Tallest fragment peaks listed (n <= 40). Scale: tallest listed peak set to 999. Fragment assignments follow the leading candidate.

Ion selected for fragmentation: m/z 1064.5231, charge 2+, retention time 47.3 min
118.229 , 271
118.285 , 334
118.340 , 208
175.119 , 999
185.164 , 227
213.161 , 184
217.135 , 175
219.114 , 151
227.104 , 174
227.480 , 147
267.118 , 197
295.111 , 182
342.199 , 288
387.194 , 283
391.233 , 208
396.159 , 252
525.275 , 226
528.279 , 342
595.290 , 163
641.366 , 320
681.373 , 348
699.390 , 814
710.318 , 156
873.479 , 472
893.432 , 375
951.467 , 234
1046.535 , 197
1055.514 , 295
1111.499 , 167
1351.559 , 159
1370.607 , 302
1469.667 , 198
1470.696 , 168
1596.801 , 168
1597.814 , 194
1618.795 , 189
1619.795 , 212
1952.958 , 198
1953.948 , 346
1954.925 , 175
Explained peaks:
y1: 175.12
a2: 185.16
b2: 213.16
b3: 342.20
y3: 387.19
int. PDVGR: 525.28
b4: 528.28
b5: 641.37
y6-18: 681.37
y6: 699.39
y15(2+): 893.43
y9-17: 951.47
p-17(2+): 1055.51
y10-17: 1111.50
y12-17: 1370.61
y13-17: 1469.67
b17: 1952.96
b17 iso1: 1953.95
Proposed peptide: LVEWIVMQC(cam)GPDVGRPDR with an M+1 precursor
Certainty: fairly high
Calculated monoisotopic mass: 2126.0401 Da | Intensity explained: 57% | Cleavages seen: 7 of 17 | Source protein: Transgelin (TAGLN, Q9TS87) | Neutral mass: 2127.032 Da (M+1 peak) | Order taken from the database: L1-V2, V6-D12, V13-R15, P16-D17

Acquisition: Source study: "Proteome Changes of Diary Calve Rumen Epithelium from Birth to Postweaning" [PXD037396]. Sample: Bos taurus. Experimental condition: strain: Holstein; material: rumen epithelium. Digest: trypsin. Measured on Q Exactive HF (HCD).